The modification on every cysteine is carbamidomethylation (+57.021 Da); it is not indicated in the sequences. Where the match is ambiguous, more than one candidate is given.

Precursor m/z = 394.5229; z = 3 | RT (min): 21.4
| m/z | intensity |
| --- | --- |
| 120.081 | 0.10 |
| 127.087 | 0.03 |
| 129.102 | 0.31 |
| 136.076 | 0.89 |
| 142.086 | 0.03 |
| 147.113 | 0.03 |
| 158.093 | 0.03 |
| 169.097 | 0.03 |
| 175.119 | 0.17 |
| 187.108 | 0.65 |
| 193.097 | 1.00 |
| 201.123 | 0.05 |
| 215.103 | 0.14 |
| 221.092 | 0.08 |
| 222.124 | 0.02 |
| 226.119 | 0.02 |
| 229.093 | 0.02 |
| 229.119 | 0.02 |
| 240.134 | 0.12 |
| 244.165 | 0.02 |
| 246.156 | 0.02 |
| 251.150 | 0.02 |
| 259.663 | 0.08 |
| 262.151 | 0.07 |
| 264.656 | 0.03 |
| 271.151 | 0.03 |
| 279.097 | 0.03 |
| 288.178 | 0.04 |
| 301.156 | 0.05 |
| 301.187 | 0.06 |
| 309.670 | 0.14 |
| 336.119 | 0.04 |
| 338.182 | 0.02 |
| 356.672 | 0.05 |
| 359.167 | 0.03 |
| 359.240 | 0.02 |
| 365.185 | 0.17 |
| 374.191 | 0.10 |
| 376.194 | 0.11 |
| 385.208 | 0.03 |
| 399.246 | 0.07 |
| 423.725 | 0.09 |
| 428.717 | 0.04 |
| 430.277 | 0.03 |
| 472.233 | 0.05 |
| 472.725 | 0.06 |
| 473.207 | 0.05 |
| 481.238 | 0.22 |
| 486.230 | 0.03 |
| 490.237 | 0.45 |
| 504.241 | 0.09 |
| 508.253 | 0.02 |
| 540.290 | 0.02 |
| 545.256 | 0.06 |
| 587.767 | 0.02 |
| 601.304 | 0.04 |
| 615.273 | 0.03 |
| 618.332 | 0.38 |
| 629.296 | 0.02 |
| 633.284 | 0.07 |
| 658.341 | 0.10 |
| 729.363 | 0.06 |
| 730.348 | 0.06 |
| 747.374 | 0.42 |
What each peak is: 175.119 y1, 262.151 y2, 376.194 y3, 490.237 y4, 618.332 y5, 309.670 y5^2, 747.374 y6, 374.191 y6^2, 423.725 y7^2, 481.238 y8^2, 221.092 b2, 336.119 b3, 158.093 y1-NH3, 359.167 y3-NH3, 473.207 y4-NH3, 601.304 y5-NH3, 301.156 y5-NH3^2, 729.363 y6-H2O, 730.348 y6-NH3, 365.185 y6-H2O^2, 472.725 y8-NH3^2, 193.097 a2, 187.108 int(DV-CO), 201.123 int(VE-CO), 215.103 int(DV), 229.093 int(NN), 229.119 int(VE), 279.097 int(YD), 486.230 int(EKNN), 136.076 imm. Y
Top candidate: GYDVEKNNSR (confidence 0.99)
Explained intensity: 77%
Cleavages seen: 8 of 9

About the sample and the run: The sample under study is from Homo sapiens. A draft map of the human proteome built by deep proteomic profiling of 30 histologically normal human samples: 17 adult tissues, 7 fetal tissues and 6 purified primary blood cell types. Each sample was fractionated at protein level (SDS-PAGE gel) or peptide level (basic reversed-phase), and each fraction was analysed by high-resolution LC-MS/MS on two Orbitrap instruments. The sample: clinical group: histologically normal; time: fetal; material: liver; extract: basic reversed-phase peptide fractionation; method: basic reversed-phase fractionation, LTQ Orbitrap Elite; fraction: 18. How were the ions fragmented? By HCD.